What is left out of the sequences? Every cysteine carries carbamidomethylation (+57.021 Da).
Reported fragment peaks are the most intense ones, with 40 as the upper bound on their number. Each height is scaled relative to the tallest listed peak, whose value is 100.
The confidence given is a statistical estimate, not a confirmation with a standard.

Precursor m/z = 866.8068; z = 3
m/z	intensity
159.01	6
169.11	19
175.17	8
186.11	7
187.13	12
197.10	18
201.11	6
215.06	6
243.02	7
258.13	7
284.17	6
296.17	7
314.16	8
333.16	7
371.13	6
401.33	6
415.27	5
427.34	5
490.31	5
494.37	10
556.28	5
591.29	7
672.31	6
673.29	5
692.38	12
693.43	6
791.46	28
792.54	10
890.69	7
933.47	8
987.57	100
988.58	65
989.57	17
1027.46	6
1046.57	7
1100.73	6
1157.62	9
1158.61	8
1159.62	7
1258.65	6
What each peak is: a2 159.01, b2-H2O 169.11, y1 175.17, b2 187.13, b3 258.13, y5²⁺ 296.17, y4 490.31, y9²⁺ 494.37, y5 591.29, b7 672.31, y6 692.38, y6 M+1 693.43, y7 791.46, y7 M+1 792.54, y9 987.57, y9 M+1 988.58, b10 1027.46, y10 1100.73, y11 1157.62, y11 M+1 1158.61, y12 1258.65
Interpretation: GEATAELLELAELTGIPVVTTLMAR [very high, 99%]
Modifications: none | Chemical formula: C114H196N28O38S | Theoretical neutral mass: 2597.3986 Da | Bond coverage: 13 of 24 | Organism: Mycolicibacterium smegmatis

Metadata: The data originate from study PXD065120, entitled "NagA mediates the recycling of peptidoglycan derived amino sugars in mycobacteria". The biological source of the sample is Mycolicibacterium smegmatis. Experimental condition: material: whole cells; medium: Middlebrook 7H9; time: mid-exponential phase (OD600 0.8); genotype: wild type. Proteins were cut into peptides with trypsin. MS instrument: Orbitrap Fusion. Fragment tolerance: 0.5 m/z.